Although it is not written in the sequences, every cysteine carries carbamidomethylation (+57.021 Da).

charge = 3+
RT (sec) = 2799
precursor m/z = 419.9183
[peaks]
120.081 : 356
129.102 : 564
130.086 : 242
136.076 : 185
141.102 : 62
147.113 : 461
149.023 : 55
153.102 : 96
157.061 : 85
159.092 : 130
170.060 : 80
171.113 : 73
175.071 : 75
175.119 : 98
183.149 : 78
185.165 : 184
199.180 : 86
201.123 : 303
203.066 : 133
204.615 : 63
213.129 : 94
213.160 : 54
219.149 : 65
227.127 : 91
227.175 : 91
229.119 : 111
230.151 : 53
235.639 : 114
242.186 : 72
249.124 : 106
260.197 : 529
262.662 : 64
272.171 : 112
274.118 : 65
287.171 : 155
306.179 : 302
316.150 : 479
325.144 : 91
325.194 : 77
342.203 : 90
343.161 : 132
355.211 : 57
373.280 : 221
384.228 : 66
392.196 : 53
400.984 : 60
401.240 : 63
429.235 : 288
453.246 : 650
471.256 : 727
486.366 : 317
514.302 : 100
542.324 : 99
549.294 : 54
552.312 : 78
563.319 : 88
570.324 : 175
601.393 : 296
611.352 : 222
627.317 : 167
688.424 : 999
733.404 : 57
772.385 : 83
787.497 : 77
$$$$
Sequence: KTGPSVSDLILK
Estimated probability: 0.99
Theoretical neutral mass: 1256.7340 Da
Precursor mass error: -0.7 ppm
Matched intensity: 67%
Backbone bonds with an ion: 10 of 11
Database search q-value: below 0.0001
Neutral mass: 1256.733 Da
Annotated peaks:
m/z 129.10: y_1-H2O
m/z 130.09: y_1-NH3
m/z 147.11: y_1
m/z 175.07: int. SD-CO
m/z 199.18: int. LI-CO
m/z 201.12: int. DL-CO
m/z 203.07: int. SD
m/z 227.13: b_5-H2O 2+
m/z 227.18: int. LI
m/z 229.12: int. DL
m/z 230.15: b_2
m/z 242.19: y_2-H2O
m/z 260.20: y_2
m/z 287.17: b_3
m/z 316.15: int. SDL
m/z 342.20: int. DLI
m/z 343.16: int. TGPS
m/z 373.28: y_3
m/z 384.23: b_4
m/z 429.24: int. SDLI
m/z 453.25: b_5-H2O
m/z 471.26: b_5
m/z 486.37: y_4
m/z 552.31: b_6-H2O
m/z 570.32: b_6
m/z 601.39: y_5
m/z 688.42: y_6
m/z 772.39: b_8
m/z 787.50: y_7

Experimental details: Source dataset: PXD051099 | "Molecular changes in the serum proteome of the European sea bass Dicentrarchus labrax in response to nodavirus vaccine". Sample origin: Dicentrarchus labrax. Conditions of this sample: material: blood serum. The digest was prepared with trypsin. Acquisition instrument: Orbitrap Exploris 480.